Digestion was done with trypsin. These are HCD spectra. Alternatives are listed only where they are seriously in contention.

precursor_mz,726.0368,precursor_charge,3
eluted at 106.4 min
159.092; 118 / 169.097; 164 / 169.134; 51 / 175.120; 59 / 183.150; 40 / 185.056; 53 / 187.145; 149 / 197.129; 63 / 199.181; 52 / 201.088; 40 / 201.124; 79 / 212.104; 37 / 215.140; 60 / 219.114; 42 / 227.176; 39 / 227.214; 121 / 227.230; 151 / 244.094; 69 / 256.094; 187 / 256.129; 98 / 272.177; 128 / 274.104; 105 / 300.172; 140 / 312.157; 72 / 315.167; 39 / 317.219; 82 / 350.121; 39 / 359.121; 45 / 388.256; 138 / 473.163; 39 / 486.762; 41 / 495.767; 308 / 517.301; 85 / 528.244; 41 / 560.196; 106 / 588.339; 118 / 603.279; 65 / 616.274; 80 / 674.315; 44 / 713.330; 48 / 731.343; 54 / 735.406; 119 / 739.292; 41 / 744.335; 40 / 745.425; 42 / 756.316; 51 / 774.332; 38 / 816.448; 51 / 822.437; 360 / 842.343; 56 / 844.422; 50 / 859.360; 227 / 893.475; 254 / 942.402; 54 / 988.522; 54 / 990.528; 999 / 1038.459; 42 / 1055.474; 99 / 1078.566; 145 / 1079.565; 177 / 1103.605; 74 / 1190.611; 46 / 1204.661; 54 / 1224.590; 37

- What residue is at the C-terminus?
  It is lysine (K).

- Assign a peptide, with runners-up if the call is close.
  IWSNDQDITLPASFAEAGLK
Match confidence: 0.99

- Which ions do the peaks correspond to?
  159.09  imm(W)
169.10  internal PA
187.15  internal IT-CO
197.13  internal IT-H2O
201.09  internal AE
215.14  internal IT
219.11  internal FA
244.09  internal DQ
256.13  internal PAS
272.18  a2
300.17  b2
317.22  y3
359.12  internal DQD
388.26  y4
473.16  internal NDQD
486.76  y10-H2O++
495.77  y10++
517.30  y5
588.34  y6
603.28  internal PASFAE
616.27  b5
735.41  y7
744.34  b6
822.44  y8
859.36  b7
893.48  y9
990.53  y10
1055.47  b9-H2O
1103.61  y11
1204.66  y12

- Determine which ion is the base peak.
  The ion observed at m/z 990.528 is y10. It represents the last 10 residues (PASFAEAGLK), charge 1+.

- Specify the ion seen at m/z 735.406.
  The signal at m/z 735.406 corresponds to y7, namely the last 7 residues (FAEAGLK), charge 1+.

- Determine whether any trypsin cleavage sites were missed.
  No.